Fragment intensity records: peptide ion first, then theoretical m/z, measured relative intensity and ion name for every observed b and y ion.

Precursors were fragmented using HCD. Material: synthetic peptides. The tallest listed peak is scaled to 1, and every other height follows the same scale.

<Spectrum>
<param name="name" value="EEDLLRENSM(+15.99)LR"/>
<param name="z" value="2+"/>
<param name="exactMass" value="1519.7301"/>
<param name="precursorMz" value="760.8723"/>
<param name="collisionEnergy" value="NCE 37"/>
<m_z>175.119 259.092 288.203 374.119 435.238 461.232 487.203 522.270 574.316 631.830 636.313 696.351 756.389 765.356 885.431 999.474 1086.506</m_z>
<abundance>1.00 0.16 0.26 0.46 0.04 0.04 0.12 0.04 0.38 0.12 0.08 0.06 0.16 0.12 0.12 0.14 0.20</abundance>
<annotation>"y(1)" "b(2)" "y(2)" "b(3)" "y(3)" "y(7)^2" "b(4)" "y(4)" "y(9)^2" "y(10)^2" "y(5)" "y(11)^2" "b(6)" "y(6)" "b(7)" "b(8)" "b(9)"</annotation>
</Spectrum>

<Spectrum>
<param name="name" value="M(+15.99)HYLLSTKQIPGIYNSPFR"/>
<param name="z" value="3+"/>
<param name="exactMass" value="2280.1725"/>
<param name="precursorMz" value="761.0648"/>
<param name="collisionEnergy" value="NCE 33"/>
<m_z>175.119 285.102 419.240 448.165 506.272 525.772 559.787 561.249 616.329 620.315 646.343 674.333 783.378 862.413 896.462 917.515 953.484 990.508 999.046 1050.537 1118.566 1163.621 1231.650 1291.679</m_z>
<abundance>0.07 0.16 0.03 0.14 0.05 0.13 0.08 0.10 0.03 0.05 0.02 0.12 0.15 0.03 0.04 0.01 0.14 0.08 0.02 1.00 0.02 0.09 0.01 0.04</abundance>
<annotation>"y(1)" "b(2)" "y(3)" "b(3)" "y(4)" "y(9)^2" "b(9)^2" "b(4)" "b(10)^2" "y(5)" "y(11)^2" "b(5)" "y(6)" "b(7)" "y(7)" "y(16)^2" "y(8)" "b(8)" "y(17)^2" "y(9)" "b(9)" "y(10)" "b(10)" "y(11)"</annotation>
</Spectrum>

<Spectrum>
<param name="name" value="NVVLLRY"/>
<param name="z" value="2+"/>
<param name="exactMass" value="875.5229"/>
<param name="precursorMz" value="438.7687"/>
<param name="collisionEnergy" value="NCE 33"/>
<m_z>182.081 214.119 313.187 338.182 451.266 564.350 663.419 695.456 762.487</m_z>
<abundance>0.05 0.20 0.05 0.05 0.16 0.47 1.00 0.02 0.03</abundance>
<annotation>"y(1)" "b(2)" "b(3)" "y(2)" "y(3)" "y(4)" "y(5)" "b(6)" "y(6)"</annotation>
</Spectrum>

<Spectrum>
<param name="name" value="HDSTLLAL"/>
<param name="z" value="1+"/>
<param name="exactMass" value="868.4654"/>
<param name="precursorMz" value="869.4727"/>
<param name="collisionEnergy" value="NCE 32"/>
<m_z>253.093 340.125 441.173 554.257 667.341 738.378</m_z>
<abundance>1.00 0.32 0.42 0.98 0.98 0.53</abundance>
<annotation>"b(2)" "b(3)" "b(4)" "b(5)" "b(6)" "b(7)"</annotation>
</Spectrum>

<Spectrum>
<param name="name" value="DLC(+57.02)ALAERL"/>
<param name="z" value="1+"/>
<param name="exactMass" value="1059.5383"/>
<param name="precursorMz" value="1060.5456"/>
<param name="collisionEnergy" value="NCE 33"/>
<m_z>229.118 288.203 389.149 460.186 488.283 573.270 644.307 832.435 929.451 945.519</m_z>
<abundance>0.15 0.38 0.29 0.65 0.09 0.26 0.19 0.32 0.20 1.00</abundance>
<annotation>"b(2)" "y(2)" "b(3)" "b(4)" "y(4)" "b(5)" "b(6)" "y(7)" "b(8)" "y(8)"</annotation>
</Spectrum>